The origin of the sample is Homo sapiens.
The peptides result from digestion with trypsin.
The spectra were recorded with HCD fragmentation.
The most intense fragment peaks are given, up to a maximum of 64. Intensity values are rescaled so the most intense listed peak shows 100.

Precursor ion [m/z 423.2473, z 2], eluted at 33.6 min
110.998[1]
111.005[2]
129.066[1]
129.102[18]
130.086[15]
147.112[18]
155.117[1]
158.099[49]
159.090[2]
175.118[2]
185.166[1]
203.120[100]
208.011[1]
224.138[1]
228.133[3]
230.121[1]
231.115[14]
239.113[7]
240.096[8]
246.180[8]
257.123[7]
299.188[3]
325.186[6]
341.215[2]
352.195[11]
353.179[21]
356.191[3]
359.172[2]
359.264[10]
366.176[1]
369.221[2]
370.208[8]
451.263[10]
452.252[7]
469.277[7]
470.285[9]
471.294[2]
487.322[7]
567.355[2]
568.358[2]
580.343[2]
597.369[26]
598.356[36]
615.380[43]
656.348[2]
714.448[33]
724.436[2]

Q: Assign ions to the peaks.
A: 147.11 = y1 +K, 246.18 = y2 +V, 359.26 = y3 +L, 487.32 = y4 +Q, 615.38 = y5 +Q, 714.45 = y6 +V, 231.12 = b2 +MV, 359.17 = b3 +Q, 129.10 = y1-H2O, 130.09 = y1-NH3, 598.36 = y5-NH3, 203.12 = a2, 228.13 = VQ internal, 257.12 = QQ internal, 341.22 = QLV internal, 356.19 = VQQ internal, 370.21 = QQL internal, 469.28 = VQQL internal

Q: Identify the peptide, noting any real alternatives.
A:
- MVQQLVK [firm]